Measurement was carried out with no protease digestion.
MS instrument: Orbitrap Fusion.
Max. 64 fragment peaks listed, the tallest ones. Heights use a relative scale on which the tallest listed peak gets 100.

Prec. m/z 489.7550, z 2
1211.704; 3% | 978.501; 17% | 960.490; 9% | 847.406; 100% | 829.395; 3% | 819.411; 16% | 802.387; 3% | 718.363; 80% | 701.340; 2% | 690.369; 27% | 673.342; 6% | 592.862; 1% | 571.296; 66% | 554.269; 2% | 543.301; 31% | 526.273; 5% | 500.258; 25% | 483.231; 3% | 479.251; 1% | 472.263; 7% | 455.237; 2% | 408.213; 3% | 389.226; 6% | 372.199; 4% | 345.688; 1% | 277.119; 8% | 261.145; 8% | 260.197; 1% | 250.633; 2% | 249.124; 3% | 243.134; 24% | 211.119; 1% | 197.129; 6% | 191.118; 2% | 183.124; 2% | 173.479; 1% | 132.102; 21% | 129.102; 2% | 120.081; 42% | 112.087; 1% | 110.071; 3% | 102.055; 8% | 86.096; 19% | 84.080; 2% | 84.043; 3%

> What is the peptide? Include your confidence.
RASGQAFEL (0.99)

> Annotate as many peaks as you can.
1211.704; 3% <?> | 978.501; 17% <p> | 960.490; 9% <?> | 847.406; 100% <b8> | 829.395; 3% <b8-18> | 819.411; 16% <a8> | 802.387; 3% <?> | 718.363; 80% <b7> | 701.340; 2% <b7-17> | 690.369; 27% <a7> | 673.342; 6% <?> | 592.862; 1% <?> | 571.296; 66% <b6> | 554.269; 2% <b6-17> | 543.301; 31% <a6> | 526.273; 5% <?> | 500.258; 25% <b5> | 483.231; 3% <b5-17> | 479.251; 1% <y4> | 472.263; 7% <a5> | 455.237; 2% <?> | 408.213; 3% <y3> | 389.226; 6% <?> | 372.199; 4% <b4> | 345.688; 1% <?> | 277.119; 8% <internal FE> | 261.145; 8% <y2> | 260.197; 1% <?> | 250.633; 2% <b5(2+)> | 249.124; 3% <internal FE-28> | 243.134; 24% <y2-18> | 211.119; 1% <b2-17> | 197.129; 6% <?> | 191.118; 2% <?> | 183.124; 2% <?> | 173.479; 1% <?> | 132.102; 21% <y1> | 129.102; 2% <?> | 120.081; 42% <Imm-F> | 112.087; 1% <Imm-R-17> | 110.071; 3% <?> | 102.055; 8% <Imm-E> | 86.096; 19% <Imm-L/I> | 84.080; 2% <?> | 84.043; 3% <?>

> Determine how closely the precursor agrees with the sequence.
The error is +2.5 ppm relative to the theoretical m/z of 489.7538.

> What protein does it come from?
Stathmin (STMN1, P16949), residues 14 to 22; number of other genes with the same peptide: 1.